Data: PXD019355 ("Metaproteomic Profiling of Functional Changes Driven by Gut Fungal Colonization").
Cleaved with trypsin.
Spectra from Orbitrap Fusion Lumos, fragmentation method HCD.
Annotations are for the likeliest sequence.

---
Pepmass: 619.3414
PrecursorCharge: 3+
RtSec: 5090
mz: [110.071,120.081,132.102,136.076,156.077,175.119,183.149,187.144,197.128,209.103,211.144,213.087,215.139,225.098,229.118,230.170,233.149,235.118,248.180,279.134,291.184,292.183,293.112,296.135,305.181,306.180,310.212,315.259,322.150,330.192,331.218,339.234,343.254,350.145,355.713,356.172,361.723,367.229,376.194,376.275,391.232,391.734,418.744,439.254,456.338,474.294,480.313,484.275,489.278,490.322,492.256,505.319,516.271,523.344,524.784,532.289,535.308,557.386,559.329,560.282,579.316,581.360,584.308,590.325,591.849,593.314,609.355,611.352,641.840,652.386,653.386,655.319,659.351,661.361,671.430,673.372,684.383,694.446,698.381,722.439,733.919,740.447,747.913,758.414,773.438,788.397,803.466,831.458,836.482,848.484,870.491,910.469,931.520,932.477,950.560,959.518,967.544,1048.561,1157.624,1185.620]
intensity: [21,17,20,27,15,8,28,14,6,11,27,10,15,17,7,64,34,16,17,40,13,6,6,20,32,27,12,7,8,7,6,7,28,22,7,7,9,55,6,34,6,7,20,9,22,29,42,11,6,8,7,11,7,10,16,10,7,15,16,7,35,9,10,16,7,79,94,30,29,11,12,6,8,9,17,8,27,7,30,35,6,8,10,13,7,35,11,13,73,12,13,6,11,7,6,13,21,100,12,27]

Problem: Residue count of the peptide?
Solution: Residue count: 14.

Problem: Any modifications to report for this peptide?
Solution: Yes (a TMT 6/10/11-plex tag on the N-terminus).

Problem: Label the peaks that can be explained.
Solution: 132.102: y1 +L; 233.149: y2 +T; 367.229: b1 +(+229.16)-H; 480.313: b2 +L; 609.355: b3 +E; 305.181: b3^2; 722.439: b4 +I; 361.723: b4^2; 836.482: b5 +N; 418.744: b5^2; 1048.561: b7 +PD; 524.784: b7^2; 1185.620: b8 +H; 593.314: b8^2; 641.840: b9^2 +P; 698.381: b10^2 +I; 747.913: b11^2 +V; 215.139: y2-18; 653.386: y6-18; 516.271: b7-17^2; 584.308: b8-18^2; 339.234: a1; 581.360: a3; 694.446: a4; 1157.624: a8; 183.149: internal PI-28; 211.144: internal PI; 213.087: internal PD; 229.118: internal VE; 235.118: internal HP; 310.212: internal PIV; 350.145: internal PDH; 439.254: internal PIVE; 560.282: internal PDHPI; 659.351: internal PDHPIV; 110.071: H immonium; 230.170: whole tag

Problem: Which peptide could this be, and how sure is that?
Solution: (+229.16)-HLEINPDHPIVETL
Chance of being right: 0.99

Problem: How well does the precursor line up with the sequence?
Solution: Theoretical m/z 619.3420; mass error -1.0 ppm.

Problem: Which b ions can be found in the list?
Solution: b1, b2, b3, b4, b5, b7, b8, b9, b10 and b11.

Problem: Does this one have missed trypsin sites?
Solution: None present.